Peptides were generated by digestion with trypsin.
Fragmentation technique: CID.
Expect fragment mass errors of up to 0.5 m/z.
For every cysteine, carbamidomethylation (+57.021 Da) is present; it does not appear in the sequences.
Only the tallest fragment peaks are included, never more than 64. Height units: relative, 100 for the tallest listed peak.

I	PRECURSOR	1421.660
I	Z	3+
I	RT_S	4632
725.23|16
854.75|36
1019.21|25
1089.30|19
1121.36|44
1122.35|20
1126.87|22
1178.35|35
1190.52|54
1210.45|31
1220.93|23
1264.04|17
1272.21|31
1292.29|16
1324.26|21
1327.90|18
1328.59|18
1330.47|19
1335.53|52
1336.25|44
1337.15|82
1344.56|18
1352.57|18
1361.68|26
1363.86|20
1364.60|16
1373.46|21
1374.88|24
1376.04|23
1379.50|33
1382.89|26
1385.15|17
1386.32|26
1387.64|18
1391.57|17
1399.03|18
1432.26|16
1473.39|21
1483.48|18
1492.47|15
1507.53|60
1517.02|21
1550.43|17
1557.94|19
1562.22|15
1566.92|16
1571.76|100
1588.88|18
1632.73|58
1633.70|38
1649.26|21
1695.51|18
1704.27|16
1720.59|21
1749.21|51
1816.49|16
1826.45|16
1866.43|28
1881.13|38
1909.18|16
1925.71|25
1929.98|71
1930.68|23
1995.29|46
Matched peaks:
- y9, 1121.36
- y11 +EE, 1379.50
- y12 +L, 1492.47
- y14 +EV, 1720.59
- y29+++, 1210.45
- b12++, 725.23
- b14++ +EE, 854.75
- b17++ +EAE, 1019.21
- b20++ +ITE, 1190.52
- b21++ +Y, 1272.21
- b22++ +E, 1336.25
- b23++ +V, 1386.32
- b25++ +LE, 1507.53
- b26++ +E, 1571.76
- b29++ +PEE, 1749.21
- b30+++ +Y, 1220.93
- b32++ +VV, 1929.98
- b10 or y19++, 1178.35
- y9 13C, 1122.35
Best match: VSVSVYREEERDEEEAEITEYEVLEEPEEYVVEEK
How sure: fairly confident, 90%
Formula: C184H280N42O74
Calculated mass: 4261.9438 Da
Explained intensity: 41%
Backbone bonds with an ion: 14 of 34
Neutral mass: 4261.958 Da
Residues whose order the peaks leave open: V1-Y6, R7-D12, E15-E17, I18-E20, P27-E29, E33-K35